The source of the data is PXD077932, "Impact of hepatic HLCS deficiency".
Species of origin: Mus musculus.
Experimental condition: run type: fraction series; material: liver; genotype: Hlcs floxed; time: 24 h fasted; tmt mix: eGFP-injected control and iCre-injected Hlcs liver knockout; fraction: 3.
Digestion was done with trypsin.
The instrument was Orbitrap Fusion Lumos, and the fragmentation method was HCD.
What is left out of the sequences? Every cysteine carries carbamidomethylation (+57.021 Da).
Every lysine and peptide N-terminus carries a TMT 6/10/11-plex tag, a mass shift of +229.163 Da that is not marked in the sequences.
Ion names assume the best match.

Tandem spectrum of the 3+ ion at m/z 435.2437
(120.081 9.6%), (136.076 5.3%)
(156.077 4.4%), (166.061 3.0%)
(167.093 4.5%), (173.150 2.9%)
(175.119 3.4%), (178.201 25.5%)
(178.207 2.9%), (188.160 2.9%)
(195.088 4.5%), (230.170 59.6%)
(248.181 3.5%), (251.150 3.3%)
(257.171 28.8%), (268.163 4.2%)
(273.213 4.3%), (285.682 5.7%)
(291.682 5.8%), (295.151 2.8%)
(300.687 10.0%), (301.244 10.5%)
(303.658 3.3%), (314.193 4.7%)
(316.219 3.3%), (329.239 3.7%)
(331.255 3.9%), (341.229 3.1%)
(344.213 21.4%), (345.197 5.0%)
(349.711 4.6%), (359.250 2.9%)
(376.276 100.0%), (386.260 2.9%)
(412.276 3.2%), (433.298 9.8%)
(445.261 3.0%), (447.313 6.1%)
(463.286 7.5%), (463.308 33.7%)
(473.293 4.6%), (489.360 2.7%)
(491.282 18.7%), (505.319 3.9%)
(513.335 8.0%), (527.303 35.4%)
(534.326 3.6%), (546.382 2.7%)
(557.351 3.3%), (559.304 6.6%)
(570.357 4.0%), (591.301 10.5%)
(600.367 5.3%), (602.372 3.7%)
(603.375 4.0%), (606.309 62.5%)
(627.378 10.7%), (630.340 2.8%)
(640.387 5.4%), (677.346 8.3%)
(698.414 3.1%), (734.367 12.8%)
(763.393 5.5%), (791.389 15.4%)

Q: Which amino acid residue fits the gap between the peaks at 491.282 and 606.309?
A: The interval measures 115.027 and matches asparagine (N) with deamidation, residue mass 115.027.

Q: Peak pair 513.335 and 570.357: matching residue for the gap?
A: For a gap of 57.022, the match is glycine (G), with residue mass 57.021.

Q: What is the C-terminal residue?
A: Lysine, i.e. K.

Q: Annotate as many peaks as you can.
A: 376.276 -> y1, 513.335 -> y2, 257.171 -> y2++, 570.357 -> y3, 285.682 -> y3++, 627.378 -> y4, 314.193 -> y4++, 698.414 -> y5, 349.711 -> y5++, 344.213 -> b1, 491.282 -> b2, 606.309 -> b3, 677.346 -> b4, 734.367 -> b5, 791.389 -> b6, 359.250 -> y1-NH3, 316.219 -> a1, 463.286 -> a2, 763.393 -> a6, 167.093 -> GH-CO internal, 195.088 -> GH internal, 120.081 -> immonium F, 230.170 -> intact tag

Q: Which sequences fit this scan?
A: NFN(+0.98)AGGHK
How sure: secure, 99%
Other possibilities: none

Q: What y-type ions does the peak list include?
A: y1, y2, y3, y4 and y5.

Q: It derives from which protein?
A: Non-selective voltage-gated ion channel VDAC3 (Vdac3, Q60931), residues 267 to 274.